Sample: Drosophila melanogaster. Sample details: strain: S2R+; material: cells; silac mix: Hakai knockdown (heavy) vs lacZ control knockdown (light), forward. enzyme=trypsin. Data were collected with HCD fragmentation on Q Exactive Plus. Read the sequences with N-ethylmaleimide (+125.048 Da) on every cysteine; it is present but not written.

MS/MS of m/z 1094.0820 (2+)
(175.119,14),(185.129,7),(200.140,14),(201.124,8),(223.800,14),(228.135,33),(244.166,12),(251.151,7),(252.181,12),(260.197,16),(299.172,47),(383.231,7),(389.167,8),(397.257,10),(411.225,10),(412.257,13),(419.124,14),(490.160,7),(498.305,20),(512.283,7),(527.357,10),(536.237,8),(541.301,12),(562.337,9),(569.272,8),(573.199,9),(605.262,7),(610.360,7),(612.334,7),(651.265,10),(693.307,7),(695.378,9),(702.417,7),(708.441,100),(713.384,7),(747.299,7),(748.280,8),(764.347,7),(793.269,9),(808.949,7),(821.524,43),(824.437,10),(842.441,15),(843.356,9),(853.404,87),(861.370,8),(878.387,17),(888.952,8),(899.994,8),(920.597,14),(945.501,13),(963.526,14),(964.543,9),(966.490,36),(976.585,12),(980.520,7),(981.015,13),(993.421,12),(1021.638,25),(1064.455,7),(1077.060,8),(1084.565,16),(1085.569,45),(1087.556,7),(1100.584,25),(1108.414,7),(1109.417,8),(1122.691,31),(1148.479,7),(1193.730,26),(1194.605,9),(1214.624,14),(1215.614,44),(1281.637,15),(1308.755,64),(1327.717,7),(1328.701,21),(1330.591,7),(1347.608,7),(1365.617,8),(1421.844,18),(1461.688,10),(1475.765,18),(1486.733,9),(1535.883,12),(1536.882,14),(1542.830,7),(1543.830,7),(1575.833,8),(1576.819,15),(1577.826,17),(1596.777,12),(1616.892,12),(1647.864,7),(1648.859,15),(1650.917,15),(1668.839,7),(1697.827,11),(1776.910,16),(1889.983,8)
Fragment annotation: 260.197 is y2 +LK, 702.417 is y6, 963.526 is y8 +NF, 1100.584 is y9 +H, 1214.624 is y10 +N, 1327.717 is y11 +I, 1575.833 is y13 +TF, 980.520 is y17^2+, 228.135 is b2 +NL, 299.172 is b3 +A, 412.257 is b4 +I, 541.301 is b5 +E, 612.334 is b6 +A, 713.384 is b7 +T, 695.378 is b7-H2O, 842.441 is b8-H2O, 200.140 is a2, 1085.569 is parent-NH3^2+, 981.015 is y17^2+ isotope
Sequence: NLAIEATFINHNFSQQVLK (0.99)
PTMs: none; Monoisotopic mass: 2186.1484 Da; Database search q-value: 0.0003; Protein: Eukaryotic translation initiation factor 3 subunit D-1 (eIF3d1, Q9VCK0); Precursor neutral mass: 2186.149 Da; Stretches of unproven order: N1-L2, N12-F13, S14-V17, L18-K19
Apparently also in the isolation window: ATTDFDNLDATTVLPITHIK, 2+, precursor 1093.57. Ions: 389.167 is b4, 397.257 is y3, 498.305 is y4, 536.237 is b5, 651.265 is b6, 708.441 is y6, 821.524 is y7, 878.387 is b8, 920.597 is y8, 993.421 is b9, 1021.638 is y9, 1064.455 is b10, 1122.691 is y10, 1193.730 is y11, 1308.755 is y12, 1365.617 is b13, 1421.844 is y13, 1535.883 is y14, 1650.917 is y15